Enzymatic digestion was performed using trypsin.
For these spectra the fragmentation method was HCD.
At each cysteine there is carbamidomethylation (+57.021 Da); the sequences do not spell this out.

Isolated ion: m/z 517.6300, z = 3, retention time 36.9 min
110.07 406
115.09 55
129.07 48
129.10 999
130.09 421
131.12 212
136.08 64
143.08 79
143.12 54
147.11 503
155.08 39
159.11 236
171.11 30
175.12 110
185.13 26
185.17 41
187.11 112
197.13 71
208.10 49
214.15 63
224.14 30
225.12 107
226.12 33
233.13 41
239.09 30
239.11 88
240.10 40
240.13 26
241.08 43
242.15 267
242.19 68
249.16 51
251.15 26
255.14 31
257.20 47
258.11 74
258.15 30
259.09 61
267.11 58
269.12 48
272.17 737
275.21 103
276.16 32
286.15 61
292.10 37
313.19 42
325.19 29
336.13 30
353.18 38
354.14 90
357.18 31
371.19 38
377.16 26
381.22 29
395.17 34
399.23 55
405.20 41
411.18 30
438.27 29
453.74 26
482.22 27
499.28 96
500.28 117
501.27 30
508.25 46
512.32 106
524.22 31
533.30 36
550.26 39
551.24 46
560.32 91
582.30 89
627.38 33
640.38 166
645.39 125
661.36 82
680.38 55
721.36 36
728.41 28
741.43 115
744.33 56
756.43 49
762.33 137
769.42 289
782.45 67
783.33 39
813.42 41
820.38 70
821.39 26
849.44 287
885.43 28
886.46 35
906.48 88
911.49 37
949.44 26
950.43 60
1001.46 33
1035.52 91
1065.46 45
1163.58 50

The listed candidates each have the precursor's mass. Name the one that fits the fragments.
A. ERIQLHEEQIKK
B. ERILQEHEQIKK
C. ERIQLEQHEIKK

B = ERILQEHEQIKK. Matched fragment ions of the b and y series: 12 for A, 15 for B and 10 for C.

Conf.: secure, 99%
Fragment matches: {"y1": 147.11, "y2": 275.21, "y5": 645.39, "y6": 782.45, "y7": 911.49, "b2": 286.15, "b3": 399.23, "b4": 512.32, "b5": 640.38, "b6": 769.42, "b7": 906.48, "b7²⁺": 453.74, "b8": 1035.52, "b9": 1163.58, "b9²⁺": 582.30, "y1-H2O": 129.10, "y1-NH3": 130.09, "y2-H2O": 257.20, "y5-H2O": 627.38, "b2-NH3": 269.12, "a6": 741.43, "int(LQE-H2O)": 353.18, "int(LQE)": 371.19, "int(QEH-H2O)": 377.16, "int(QEH)": 395.17, "int(LQEH)": 508.25, "imm. H": 110.07}